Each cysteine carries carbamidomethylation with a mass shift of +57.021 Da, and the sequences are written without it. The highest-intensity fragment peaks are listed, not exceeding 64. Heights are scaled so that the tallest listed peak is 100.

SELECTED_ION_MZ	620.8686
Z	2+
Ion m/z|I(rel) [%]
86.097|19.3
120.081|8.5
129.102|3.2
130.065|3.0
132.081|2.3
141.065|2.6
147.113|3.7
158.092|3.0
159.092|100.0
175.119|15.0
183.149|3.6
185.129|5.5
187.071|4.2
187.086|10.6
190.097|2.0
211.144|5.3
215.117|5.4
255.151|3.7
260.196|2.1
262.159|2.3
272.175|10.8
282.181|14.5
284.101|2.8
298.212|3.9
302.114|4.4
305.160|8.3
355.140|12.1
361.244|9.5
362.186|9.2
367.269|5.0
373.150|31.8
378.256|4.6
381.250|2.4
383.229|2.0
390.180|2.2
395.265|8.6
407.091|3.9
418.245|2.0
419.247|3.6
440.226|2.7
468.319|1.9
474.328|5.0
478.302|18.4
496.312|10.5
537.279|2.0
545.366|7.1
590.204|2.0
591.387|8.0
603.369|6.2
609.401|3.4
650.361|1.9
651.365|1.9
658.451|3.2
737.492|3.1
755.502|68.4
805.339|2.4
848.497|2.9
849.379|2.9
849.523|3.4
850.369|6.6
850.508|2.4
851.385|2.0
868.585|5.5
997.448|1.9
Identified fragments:
147.11	y1+
260.20	y2+
361.24	y3+
474.33	y4+
545.37	y5+
658.45	y6+
755.50	y7+
378.26	y7++
868.59	y8+
187.07	b2+
373.15	b3+
129.10	y1-H2O+
737.49	y7-H2O+
355.14	b3-H2O+
183.15	internal IP-CO
185.13	internal LA
211.14	internal IP
282.18	internal PLA
298.21	internal LAL
302.11	internal DW
395.27	internal IPLA
496.31	internal PLALT
86.10	imm. L/I
159.09	imm. W
Possible sequences:
1. ADWIPLALTIK (prob. 99%)
Modified residues: none
Chemical formula: C60H97N13O15
Calculated monoisotopic mass: 1239.7227 Da
Backbone bonds with an ion: 9 of 10
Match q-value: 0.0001
Measured neutral mass: 1239.723 Da

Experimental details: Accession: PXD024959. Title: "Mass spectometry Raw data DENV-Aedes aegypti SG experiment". Species listed for the study: Aedes aegypti and Dengue virus. Proteins were subjected to digestion with trypsin.